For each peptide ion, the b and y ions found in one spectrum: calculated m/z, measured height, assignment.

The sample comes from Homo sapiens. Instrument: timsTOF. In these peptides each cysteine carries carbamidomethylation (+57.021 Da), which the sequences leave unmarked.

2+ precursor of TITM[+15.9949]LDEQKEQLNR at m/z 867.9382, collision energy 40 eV
mz 691.333 intensity 999 (b6)
mz 659.347 intensity 795 (y5)
mz 576.306 intensity 755 (b5)
mz 402.246 intensity 677 (y3)
mz 530.305 intensity 614 (y4)
mz 463.222 intensity 574 (b4)
mz 1044.543 intensity 511 (y8)

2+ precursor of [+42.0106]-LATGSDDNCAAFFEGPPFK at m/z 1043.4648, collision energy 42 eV
mz 1265.510 intensity 999 (b12)
mz 472.240 intensity 796 (b5)
mz 1110.562 intensity 699 (y10)
mz 1047.405 intensity 628 (b10)
mz 545.308 intensity 530 (y5)
mz 1614.689 intensity 504 (y14)
mz 674.351 intensity 486 (y6)
mz 488.287 intensity 460 (y4)
mz 1118.442 intensity 407 (b11)
mz 968.488 intensity 398 (y8)

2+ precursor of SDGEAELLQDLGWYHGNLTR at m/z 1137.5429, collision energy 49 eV
mz 1103.538 intensity 999 (y9)
mz 697.374 intensity 862 (y6)
mz 1216.622 intensity 774 (y10)
mz 560.315 intensity 715 (y5)
mz 860.437 intensity 588 (y7)
mz 1058.464 intensity 460 (b10)
mz 1459.708 intensity 362 (y12)
mz 702.294 intensity 343 (b7)
mz 815.378 intensity 245 (b8)

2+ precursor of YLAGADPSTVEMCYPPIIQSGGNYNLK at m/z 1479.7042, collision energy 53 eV
mz 591.277 intensity 999 (b6)
mz 876.410 intensity 707 (b9)
mz 1104.521 intensity 449 (b11)
mz 708.367 intensity 387 (y6)
mz 1093.564 intensity 367 (y10)
mz 852.421 intensity 251 (y8)
mz 980.480 intensity 238 (y9)

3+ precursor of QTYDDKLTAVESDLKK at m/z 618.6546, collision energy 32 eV
mz 360.200 intensity 999 (y6^2)
mz 590.351 intensity 965 (y5)
mz 388.292 intensity 735 (y3)
mz 676.322 intensity 623 (b12^2)
mz 751.326 intensity 595 (b6)
mz 673.880 intensity 589 (y12^2)
mz 790.378 intensity 589 (b14^2)
mz 863.449 intensity 578 (y15^2)
mz 812.925 intensity 533 (y14^2)
mz 503.319 intensity 471 (y4)
mz 818.462 intensity 455 (y7)
mz 990.547 intensity 455 (y9)
mz 719.393 intensity 443 (y6)
mz 889.499 intensity 404 (y8)
mz 731.393 intensity 399 (y13^2)
mz 1036.495 intensity 376 (b9)
mz 275.208 intensity 365 (y2)
mz 1135.563 intensity 359 (b10)
mz 445.253 intensity 326 (y8^2)
mz 864.410 intensity 191 (b7)
mz 1103.631 intensity 163 (y10)

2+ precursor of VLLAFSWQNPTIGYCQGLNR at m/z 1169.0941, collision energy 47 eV
mz 967.441 intensity 999 (y8)
mz 459.267 intensity 781 (y4)
mz 587.326 intensity 706 (y5)
mz 326.244 intensity 534 (b3)
mz 747.357 intensity 471 (y6)
mz 817.461 intensity 465 (b7)
mz 1370.747 intensity 431 (b12)
mz 1059.562 intensity 413 (b9)
mz 544.349 intensity 373 (b5)
mz 631.381 intensity 344 (b6)
mz 1257.663 intensity 339 (b11)
mz 397.281 intensity 304 (b4)
mz 402.246 intensity 287 (y3)
mz 1278.626 intensity 281 (y11)
mz 945.519 intensity 258 (b8)
mz 289.162 intensity 230 (y2)
mz 1520.727 intensity 230 (y13)
mz 1392.669 intensity 224 (y12)
mz 1427.768 intensity 224 (b13)
mz 1080.526 intensity 207 (y9)

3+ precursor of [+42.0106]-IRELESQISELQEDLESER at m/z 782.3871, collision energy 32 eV
mz 549.793 intensity 999 (b9^2)
mz 856.921 intensity 836 (b14^2)
mz 877.390 intensity 836 (y7)
mz 724.349 intensity 686 (y12^2)
mz 554.330 intensity 619 (b4)
mz 559.770 intensity 598 (y9^2)
mz 1098.579 intensity 571 (b9)
mz 1005.448 intensity 564 (y8)
mz 670.856 intensity 557 (b11^2)
mz 683.372 intensity 550 (b5)
mz 520.236 intensity 517 (y4)
mz 614.314 intensity 510 (b10^2)
mz 503.228 intensity 496 (y8^2)
mz 391.194 intensity 455 (y3)
mz 799.407 intensity 435 (b13^2)
mz 506.277 intensity 408 (b8^2)
mz 441.246 intensity 394 (b3)
mz 1118.532 intensity 394 (y9)
mz 624.291 intensity 380 (y10^2)
mz 748.347 intensity 380 (y6)
mz 633.320 intensity 353 (y5)
mz 1227.622 intensity 326 (b10)
mz 1447.691 intensity 299 (y12)
mz 952.958 intensity 292 (y16^2)
mz 1340.706 intensity 292 (b11)
mz 1011.547 intensity 258 (b8)
mz 898.463 intensity 238 (b7)
mz 1334.607 intensity 238 (y11)
mz 770.404 intensity 217 (b6)
mz 1247.575 intensity 204 (y10)

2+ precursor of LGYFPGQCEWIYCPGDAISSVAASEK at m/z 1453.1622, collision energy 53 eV
mz 1554.710 intensity 999 (y15)
mz 1351.614 intensity 569 (b11)
mz 1514.677 intensity 446 (b12)
mz 1238.530 intensity 438 (b10)
mz 962.515 intensity 430 (y10)
mz 434.225 intensity 415 (y4)
mz 1231.616 intensity 400 (y13)
mz 778.394 intensity 369 (y8)
mz 1674.708 intensity 300 (b13)
mz 923.408 intensity 269 (b8)
mz 1391.647 intensity 192 (y14)

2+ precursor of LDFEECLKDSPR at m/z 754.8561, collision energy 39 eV
mz 272.172 intensity 999 (y2)
mz 359.204 intensity 863 (y3)
mz 229.118 intensity 813 (b2)
mz 1004.483 intensity 669 (y8)
mz 602.326 intensity 652 (y5)
mz 505.229 intensity 626 (b4)
mz 715.410 intensity 593 (y6)
mz 1280.594 intensity 474 (y10)
mz 1133.526 intensity 432 (y9)
mz 1150.509 intensity 423 (b9)
mz 474.231 intensity 372 (y4)
mz 907.387 intensity 364 (b7)
mz 875.440 intensity 330 (y7)
mz 1395.621 intensity 288 (y11)

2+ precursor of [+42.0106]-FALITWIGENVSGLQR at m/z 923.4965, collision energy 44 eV
mz 374.207 intensity 999 (b3)
mz 959.490 intensity 845 (y9)
mz 473.283 intensity 379 (y4)
mz 588.339 intensity 333 (b5)
mz 487.292 intensity 297 (b4)
mz 773.426 intensity 269 (y7)
mz 1072.575 intensity 266 (y10)
mz 261.123 intensity 246 (b2)
mz 774.419 intensity 192 (b6)
mz 902.469 intensity 186 (y8)
mz 560.315 intensity 146 (y5)
mz 303.178 intensity 134 (y2)
mz 1187.609 intensity 130 (b10)
mz 1258.654 intensity 122 (y11)
mz 659.383 intensity 119 (y6)
mz 887.503 intensity 110 (b7)
mz 1359.702 intensity 107 (y12)
mz 416.262 intensity 106 (y3)
mz 1073.567 intensity 91 (b9)
mz 1472.786 intensity 87 (y13)
mz 944.524 intensity 69 (b8)
mz 1373.710 intensity 65 (b12)
mz 1286.678 intensity 35 (b11)

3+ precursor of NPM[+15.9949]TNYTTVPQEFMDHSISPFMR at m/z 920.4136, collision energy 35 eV
mz 637.313 intensity 999 (y5)
mz 487.747 intensity 940 (y8^2)
mz 750.397 intensity 915 (y6)
mz 306.159 intensity 873 (y2)
mz 460.186 intensity 789 (b4)
mz 737.292 intensity 596 (b6)
mz 910.927 intensity 596 (y15^2)
mz 1093.506 intensity 579 (y18^2)
mz 1011.974 intensity 554 (y17^2)
mz 1089.515 intensity 520 (y9)
mz 1150.527 intensity 512 (y19^2)
mz 748.837 intensity 487 (y12^2)
mz 550.281 intensity 445 (y4)
mz 574.229 intensity 428 (b5)
mz 1201.051 intensity 403 (y20^2)
mz 1038.456 intensity 378 (b9)
mz 359.138 intensity 319 (b3)
mz 939.388 intensity 269 (b8)
mz 861.392 intensity 227 (y14^2)

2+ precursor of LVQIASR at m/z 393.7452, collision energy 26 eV
mz 574.331 intensity 999 (y5)
mz 446.272 intensity 483 (y4)
mz 333.188 intensity 423 (y3)
mz 673.399 intensity 329 (y6)
mz 213.160 intensity 273 (b2)
mz 612.372 intensity 161 (b6)
mz 262.151 intensity 155 (y2)